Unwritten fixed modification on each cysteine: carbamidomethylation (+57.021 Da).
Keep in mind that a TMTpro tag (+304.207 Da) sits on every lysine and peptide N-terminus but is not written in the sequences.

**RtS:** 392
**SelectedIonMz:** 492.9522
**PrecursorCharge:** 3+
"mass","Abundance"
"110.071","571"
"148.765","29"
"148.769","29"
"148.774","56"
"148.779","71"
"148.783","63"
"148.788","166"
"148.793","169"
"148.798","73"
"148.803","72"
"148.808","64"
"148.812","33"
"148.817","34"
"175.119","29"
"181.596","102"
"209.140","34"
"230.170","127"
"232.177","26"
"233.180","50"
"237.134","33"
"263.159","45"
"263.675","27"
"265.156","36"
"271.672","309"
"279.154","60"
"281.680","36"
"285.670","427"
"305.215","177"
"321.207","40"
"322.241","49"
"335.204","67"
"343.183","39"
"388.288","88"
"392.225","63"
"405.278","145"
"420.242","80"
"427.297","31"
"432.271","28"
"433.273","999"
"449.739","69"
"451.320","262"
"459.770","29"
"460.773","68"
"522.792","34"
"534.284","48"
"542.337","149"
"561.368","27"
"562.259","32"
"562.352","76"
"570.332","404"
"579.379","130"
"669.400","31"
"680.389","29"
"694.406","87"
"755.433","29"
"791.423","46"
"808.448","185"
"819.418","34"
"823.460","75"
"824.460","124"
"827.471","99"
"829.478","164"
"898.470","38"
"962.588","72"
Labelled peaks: [(451.320, "y1"), (579.379, "y2"), (694.406, "y3"), (808.448, "y4"), (522.792, "y6^2+"), (433.273, "b1"), (570.332, "b2"), (285.670, "b2^2+"), (669.400, "b3"), (335.204, "b3^2+"), (392.225, "b4^2+"), (898.470, "b5"), (449.739, "b5^2+"), (561.368, "y2-H2O"), (562.352, "y2-NH3"), (281.680, "y2-NH3^2+"), (791.423, "y4-NH3"), (405.278, "a1"), (542.337, "a2"), (209.140, "int. HV-CO"), (237.134, "int. HV"), (110.071, "imm. H"), (305.215, "cleaved tag")]
Best match: QHVNDQK (0.99)
Error: +0.4 ppm; Cleavages seen: 6 of 6; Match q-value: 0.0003; Source protein: Cingulin (Cgn, P59242); Protein positions: 1082-1088; Precursor neutral mass: 1475.835 Da; Order taken from the database: none

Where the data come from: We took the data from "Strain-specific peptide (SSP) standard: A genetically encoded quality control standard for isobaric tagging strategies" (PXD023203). Species: Mus musculus. Sample details: material: liver; mixed channels: liver from 8 mouse strains (129S1/SvImJ, A/J, C57BL/6J, CAST/EiJ, NOD/ShiLtJ, NZO/HlLtJ, PWK/PhJ, WSB/EiJ). Peptides were produced with trypsin as the protease. How were the spectra acquired? On Orbitrap Eclipse, using HCD.